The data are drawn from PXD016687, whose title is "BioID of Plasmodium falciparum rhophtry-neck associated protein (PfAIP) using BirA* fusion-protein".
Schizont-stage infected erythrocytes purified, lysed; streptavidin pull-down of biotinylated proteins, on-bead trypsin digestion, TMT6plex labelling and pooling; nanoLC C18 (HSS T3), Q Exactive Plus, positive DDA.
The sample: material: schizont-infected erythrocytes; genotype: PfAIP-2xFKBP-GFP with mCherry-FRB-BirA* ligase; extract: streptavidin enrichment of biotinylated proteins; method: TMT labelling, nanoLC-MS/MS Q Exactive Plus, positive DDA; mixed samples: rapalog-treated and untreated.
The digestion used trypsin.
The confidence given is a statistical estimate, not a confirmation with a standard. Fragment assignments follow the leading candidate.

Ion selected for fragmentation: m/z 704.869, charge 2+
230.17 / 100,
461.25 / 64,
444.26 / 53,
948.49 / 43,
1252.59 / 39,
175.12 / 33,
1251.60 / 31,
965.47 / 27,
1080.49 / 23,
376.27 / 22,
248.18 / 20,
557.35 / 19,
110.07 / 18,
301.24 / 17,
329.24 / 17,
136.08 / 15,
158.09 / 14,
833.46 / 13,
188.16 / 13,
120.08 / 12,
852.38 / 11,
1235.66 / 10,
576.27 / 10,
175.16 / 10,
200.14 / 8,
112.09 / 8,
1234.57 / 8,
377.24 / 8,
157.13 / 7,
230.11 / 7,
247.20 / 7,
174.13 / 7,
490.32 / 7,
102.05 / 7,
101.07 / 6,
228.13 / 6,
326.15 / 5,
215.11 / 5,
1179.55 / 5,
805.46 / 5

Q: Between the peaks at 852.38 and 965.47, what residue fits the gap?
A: Peak-to-peak difference 113.09; matches leucine or isoleucine (L/I), residue mass 113.08.

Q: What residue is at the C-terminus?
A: The residue is arginine (R).

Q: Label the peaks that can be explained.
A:
| m/z | ion |
|---|---|
| 175.12 | y1 |
| 461.25 | y4 |
| 576.27 | y5 |
| 852.38 | y7 |
| 965.47 | y8 |
| 1080.49 | y9 |
| 329.24 | b1 |
| 444.26 | b2 |
| 557.35 | b3 |
| 833.46 | b5 |
| 948.49 | b6 |
| 158.09 | y1-17 |
| 215.11 | y2-17 |
| 301.24 | a1 |
| 805.46 | a5 |
| 230.11 | int TQ |
| 101.07 | imm. Q |
| 102.05 | imm. E |
| 112.09 | imm. R-17 |
| 120.08 | imm. F |
| 230.17 | tag ion |

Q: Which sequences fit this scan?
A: (+229.16)-VDIFEDTQGR, probability 99%

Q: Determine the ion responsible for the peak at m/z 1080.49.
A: m/z 1080.49 is y9: the last 9 residues (DIFEDTQGR), charge 1+.